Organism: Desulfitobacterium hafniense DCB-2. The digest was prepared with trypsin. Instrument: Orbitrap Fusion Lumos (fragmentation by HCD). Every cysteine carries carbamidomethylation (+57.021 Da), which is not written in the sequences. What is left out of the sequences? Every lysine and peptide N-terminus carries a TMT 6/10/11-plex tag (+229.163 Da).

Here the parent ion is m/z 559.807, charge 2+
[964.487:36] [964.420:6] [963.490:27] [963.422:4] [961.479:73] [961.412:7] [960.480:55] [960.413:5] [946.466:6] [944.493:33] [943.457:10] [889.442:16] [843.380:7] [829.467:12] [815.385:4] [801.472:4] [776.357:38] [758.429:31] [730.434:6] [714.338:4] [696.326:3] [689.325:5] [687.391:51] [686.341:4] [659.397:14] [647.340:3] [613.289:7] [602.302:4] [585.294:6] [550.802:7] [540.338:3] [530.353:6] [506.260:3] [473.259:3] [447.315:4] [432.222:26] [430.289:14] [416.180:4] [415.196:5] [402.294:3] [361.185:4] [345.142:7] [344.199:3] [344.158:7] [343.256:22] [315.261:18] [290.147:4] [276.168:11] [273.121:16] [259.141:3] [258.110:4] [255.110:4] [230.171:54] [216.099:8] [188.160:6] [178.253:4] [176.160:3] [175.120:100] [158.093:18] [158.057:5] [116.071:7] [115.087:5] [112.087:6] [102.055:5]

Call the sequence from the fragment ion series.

The precursor m/z of 559.807 at charge 2+ translates to a neutral mass of 1117.599 Da.

y ladder, starting at 19.018 for water plus a proton, read from the C-terminus:
y1 175.120: +156.102 = R
y2 290.147: +115.027 = D
y3 361.185: +71.038 = A
y4 432.222: +71.037 = A
y6 689.325: +257.103 = perhaps A + W, or C(+57.02) + P, or E + Q (order unknown)
y7 776.357: +87.032 = S
From the final y ion to the full peptide (MH+): 342.25 = L/I with the terminal +229.16

b ladder (N-terminus first), start = proton (1.007):
b1 343.256: +342.249 = L/I with the terminal +229.16
b2 430.289: +87.033 = S
b4 687.391: +257.102 = perhaps A + W, or C(+57.02) + P, or E + Q (order unknown)
b5 758.429: +71.038 = A
b6 829.467: +71.038 = A
b7 944.493: +115.026 = D
From the last b ion to the whole peptide (MH+ - H2O): 156.10 = R

These steps get as far as LS[257.102 Da]AADR, leaving the gaps open. Each L may be isoleucine.

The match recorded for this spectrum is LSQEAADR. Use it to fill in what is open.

257.102 = QE (calculated 257.101)
Peptide mass: 1117.593 Da (calculated).

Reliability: 99%
Ions assigned: 102.055 -> immonium E; 112.087 -> immonium R-NH3; 158.093 -> y1-NH3; 175.120 -> y1; 216.099 -> int SQ; 230.171 -> whole tag; 258.110 -> int QE; 273.121 -> y2-NH3; 290.147 -> y2; 315.261 -> a1; 343.256 -> b1; 344.158 -> y3-NH3; 345.142 -> int SQE; 361.185 -> y3; 402.294 -> a2; 415.196 -> y4-NH3; 416.180 -> int SQEA; 430.289 -> b2; 432.222 -> y4; 530.353 -> a3; 540.338 -> b3-H2O; 550.802 -> prec-H2O^2+; 659.397 -> a4; 687.391 -> b4; 689.325 -> y6; 730.434 -> a5; 758.429 -> b5; 776.357 -> y7; 801.472 -> a6; 829.467 -> b6; 944.493 -> b7